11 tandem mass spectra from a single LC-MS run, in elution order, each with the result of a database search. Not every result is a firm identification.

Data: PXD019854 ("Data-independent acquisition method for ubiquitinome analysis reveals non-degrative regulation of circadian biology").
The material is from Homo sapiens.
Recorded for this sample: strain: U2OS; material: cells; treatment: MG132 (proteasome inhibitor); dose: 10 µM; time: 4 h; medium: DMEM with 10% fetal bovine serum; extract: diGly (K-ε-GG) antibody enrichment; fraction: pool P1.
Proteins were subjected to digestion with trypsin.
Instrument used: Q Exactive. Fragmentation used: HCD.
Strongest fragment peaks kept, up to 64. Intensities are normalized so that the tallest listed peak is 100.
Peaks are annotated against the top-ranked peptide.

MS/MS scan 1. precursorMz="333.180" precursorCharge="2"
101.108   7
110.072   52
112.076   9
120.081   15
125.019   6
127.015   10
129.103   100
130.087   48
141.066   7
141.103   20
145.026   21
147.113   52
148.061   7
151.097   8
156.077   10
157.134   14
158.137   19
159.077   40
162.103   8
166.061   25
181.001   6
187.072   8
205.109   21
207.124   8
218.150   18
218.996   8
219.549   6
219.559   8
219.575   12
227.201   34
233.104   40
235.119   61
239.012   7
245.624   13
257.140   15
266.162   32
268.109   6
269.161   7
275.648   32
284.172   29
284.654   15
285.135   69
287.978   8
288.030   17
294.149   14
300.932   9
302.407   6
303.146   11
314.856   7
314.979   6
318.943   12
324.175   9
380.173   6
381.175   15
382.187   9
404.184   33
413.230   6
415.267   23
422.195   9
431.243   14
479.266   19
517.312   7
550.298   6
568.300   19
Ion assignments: no ion series assigned
What it could be: unknown
Observed mass: 664.345 Da

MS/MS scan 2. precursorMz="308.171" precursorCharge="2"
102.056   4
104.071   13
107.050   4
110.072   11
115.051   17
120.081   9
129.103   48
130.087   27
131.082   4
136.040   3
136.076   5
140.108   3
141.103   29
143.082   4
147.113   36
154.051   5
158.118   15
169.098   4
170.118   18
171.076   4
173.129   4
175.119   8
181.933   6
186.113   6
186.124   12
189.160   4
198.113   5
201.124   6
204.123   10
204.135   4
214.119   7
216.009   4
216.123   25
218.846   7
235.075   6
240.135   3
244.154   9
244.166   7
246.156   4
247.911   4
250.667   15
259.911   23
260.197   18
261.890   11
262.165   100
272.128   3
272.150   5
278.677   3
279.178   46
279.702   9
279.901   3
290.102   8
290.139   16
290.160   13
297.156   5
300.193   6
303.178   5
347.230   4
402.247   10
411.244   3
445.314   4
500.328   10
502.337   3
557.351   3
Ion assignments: no ion series assigned
What it could be: unidentified
Observed mass: 614.327 Da

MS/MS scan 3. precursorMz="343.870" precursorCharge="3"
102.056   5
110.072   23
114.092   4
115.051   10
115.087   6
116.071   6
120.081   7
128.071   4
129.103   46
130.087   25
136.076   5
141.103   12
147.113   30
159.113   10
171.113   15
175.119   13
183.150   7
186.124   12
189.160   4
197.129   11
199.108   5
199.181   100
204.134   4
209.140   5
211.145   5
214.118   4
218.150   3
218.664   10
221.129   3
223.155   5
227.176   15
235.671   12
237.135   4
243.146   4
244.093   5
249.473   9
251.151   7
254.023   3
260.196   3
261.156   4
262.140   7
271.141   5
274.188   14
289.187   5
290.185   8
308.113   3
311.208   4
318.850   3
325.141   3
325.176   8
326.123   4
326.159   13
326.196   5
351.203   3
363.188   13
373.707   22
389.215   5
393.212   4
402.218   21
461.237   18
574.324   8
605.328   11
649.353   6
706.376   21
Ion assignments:
a2	199.181
y1-H2O	129.103
y1	147.113
y1-NH3	130.087
y6 2+	402.218
y5	706.376
b2	227.176
y3	363.188
y4	605.328
y2	262.140
y6-H2O 2+	393.212
What it could be:
1. LIPTK[GG]TDK	strong, 95%
Source protein: Kinectin (KTN1, Q86UP2) | Observed mass: 1028.588 Da

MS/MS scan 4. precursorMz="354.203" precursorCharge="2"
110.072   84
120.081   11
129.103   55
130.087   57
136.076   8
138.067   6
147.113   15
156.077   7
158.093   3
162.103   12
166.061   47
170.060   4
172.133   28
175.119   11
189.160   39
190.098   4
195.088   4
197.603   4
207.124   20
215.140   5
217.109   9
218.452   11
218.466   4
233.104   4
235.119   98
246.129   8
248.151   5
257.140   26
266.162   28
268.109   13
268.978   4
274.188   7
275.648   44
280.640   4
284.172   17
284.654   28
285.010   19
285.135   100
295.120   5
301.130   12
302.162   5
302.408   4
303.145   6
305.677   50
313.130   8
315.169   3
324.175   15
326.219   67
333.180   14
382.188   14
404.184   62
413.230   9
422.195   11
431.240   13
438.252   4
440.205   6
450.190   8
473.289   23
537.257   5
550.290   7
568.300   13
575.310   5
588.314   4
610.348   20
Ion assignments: no ion series assigned
What it could be: no confident match
Observed mass: 706.391 Da

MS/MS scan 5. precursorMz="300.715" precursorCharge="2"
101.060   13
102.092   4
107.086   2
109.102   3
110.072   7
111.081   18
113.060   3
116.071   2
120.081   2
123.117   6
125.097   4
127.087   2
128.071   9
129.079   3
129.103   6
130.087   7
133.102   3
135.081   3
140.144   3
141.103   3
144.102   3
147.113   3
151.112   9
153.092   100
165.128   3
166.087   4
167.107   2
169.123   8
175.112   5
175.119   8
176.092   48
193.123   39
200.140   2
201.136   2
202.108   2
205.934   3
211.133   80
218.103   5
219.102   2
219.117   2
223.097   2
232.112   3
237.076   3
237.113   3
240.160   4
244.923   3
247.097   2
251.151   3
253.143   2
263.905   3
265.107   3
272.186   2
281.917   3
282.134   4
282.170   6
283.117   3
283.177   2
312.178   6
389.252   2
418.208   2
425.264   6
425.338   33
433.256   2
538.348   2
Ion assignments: no ion series assigned
What it could be: no reliable match
Observed mass: 599.415 Da

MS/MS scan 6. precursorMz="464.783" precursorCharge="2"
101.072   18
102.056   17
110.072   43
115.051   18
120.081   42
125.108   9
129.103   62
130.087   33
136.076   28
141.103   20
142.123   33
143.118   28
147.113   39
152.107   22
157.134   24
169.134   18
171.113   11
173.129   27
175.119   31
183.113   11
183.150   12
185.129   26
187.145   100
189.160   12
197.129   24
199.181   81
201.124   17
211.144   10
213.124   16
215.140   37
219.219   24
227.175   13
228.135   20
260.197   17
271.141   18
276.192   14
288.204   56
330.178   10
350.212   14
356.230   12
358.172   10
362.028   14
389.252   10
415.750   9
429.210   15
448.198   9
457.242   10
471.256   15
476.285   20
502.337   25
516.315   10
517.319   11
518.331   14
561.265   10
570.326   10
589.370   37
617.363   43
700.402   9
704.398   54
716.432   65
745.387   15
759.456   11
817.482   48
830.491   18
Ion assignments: no ion series assigned
What it could be: none found
Observed mass: 927.551 Da

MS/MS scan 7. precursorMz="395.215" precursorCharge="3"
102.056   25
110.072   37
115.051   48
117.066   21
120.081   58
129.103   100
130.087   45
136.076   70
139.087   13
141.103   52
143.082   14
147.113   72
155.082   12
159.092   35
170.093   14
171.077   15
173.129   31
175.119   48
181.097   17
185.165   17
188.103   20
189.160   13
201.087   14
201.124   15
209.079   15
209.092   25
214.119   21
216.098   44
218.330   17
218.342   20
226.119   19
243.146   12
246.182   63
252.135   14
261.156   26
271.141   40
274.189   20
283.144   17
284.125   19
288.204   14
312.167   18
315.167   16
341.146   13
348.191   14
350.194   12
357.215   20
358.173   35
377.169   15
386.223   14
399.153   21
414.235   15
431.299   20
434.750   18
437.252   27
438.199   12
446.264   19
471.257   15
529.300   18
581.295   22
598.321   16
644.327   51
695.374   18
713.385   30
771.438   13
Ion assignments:
y1-H2O	129.103
y1	147.113
y1-NH3	130.087
imm. E	102.056
b3 2+	214.119
y5	529.300
y9 2+	471.257
What it could be:
1. K[GG]PSVEVADPK	very weak, 30%
2. other	moderate, 70%
Observed mass: 1182.623 Da

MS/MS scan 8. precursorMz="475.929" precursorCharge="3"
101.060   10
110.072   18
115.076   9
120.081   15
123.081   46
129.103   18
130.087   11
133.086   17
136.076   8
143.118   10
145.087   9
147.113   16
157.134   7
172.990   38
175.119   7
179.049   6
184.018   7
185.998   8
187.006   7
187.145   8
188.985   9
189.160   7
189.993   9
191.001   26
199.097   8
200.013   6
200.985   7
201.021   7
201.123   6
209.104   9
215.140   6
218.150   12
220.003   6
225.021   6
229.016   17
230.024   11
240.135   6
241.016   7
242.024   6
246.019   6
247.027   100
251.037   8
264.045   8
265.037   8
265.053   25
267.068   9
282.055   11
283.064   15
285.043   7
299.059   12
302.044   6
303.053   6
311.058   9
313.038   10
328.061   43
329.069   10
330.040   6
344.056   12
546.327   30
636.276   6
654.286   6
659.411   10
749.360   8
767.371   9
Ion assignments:
y6	546.327
imm. H	110.072
y1-H2O	129.103
y1	147.113
y2	218.150
y1-NH3	130.087
y7	659.411
b7	767.371
b7-H2O	749.360
b6-H2O	636.276
b6	654.286
y2-NH3	201.123
What it could be:
1. GQHTETLLAGSLAK	strong, 90%
Source protein: General transcription factor IIH subunit 3 (GTF2H3, Q13889) | Observed mass: 1424.765 Da

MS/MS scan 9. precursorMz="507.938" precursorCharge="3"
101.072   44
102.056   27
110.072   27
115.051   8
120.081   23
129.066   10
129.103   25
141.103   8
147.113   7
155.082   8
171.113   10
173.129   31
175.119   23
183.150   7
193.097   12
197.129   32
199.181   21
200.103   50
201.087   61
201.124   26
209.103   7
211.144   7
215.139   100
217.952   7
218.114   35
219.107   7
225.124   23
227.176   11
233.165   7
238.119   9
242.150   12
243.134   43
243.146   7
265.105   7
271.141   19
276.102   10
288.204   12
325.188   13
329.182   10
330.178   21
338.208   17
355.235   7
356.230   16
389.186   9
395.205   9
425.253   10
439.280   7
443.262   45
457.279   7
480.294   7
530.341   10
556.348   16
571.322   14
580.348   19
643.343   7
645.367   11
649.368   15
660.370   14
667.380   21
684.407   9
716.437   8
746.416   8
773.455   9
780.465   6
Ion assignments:
imm. E	102.056
imm. F	120.081
y1	175.119
y2	288.204
y4	645.367
a2	171.113
y3	530.341
y5	746.416
What it could be:
1. TPLFTSETDK[GG]LR	moderate, 65%
2. other	very weak, 35%
Observed mass: 1520.792 Da

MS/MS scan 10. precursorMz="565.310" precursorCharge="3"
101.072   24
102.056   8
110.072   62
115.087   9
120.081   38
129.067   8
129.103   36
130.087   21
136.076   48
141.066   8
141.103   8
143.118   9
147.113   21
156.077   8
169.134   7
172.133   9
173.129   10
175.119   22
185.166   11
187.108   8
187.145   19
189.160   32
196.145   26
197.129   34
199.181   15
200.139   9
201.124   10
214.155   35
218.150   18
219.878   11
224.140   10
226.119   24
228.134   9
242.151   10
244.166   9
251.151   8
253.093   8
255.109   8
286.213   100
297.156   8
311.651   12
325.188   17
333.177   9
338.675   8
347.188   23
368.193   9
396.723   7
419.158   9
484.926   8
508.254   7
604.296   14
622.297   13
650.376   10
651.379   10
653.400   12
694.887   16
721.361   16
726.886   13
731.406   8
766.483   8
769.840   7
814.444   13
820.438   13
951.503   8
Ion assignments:
imm. H	110.072
y1-H2O	129.103
imm. Q	101.072
y1	147.113
y1-NH3	130.087
y2	218.150
y2-NH3	201.124
y2-H2O	200.139
b2	251.151
y7	731.406
imm. E	102.056
What it could be:
1. HIEIRDQALSNAQAK	very weak, 30%
2. QLPQVLHM[Oxidation]SELLNR	very weak, 25%
3. other	weak, 45%
More than one sequence is compatible with the scan.
Observed mass: 1692.908 Da

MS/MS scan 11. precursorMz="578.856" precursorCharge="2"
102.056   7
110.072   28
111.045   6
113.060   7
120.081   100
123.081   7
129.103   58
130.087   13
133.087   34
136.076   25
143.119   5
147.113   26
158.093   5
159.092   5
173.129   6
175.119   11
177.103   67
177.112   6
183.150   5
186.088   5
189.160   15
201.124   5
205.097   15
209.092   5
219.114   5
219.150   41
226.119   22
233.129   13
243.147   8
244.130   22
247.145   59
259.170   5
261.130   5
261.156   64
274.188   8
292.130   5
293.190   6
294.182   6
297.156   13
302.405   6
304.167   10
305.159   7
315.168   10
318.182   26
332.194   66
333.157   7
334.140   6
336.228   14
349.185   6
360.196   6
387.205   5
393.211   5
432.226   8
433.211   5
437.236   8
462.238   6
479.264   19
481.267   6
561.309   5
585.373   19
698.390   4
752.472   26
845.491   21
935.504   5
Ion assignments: no ion series assigned
What it could be: unknown
Observed mass: 1155.697 Da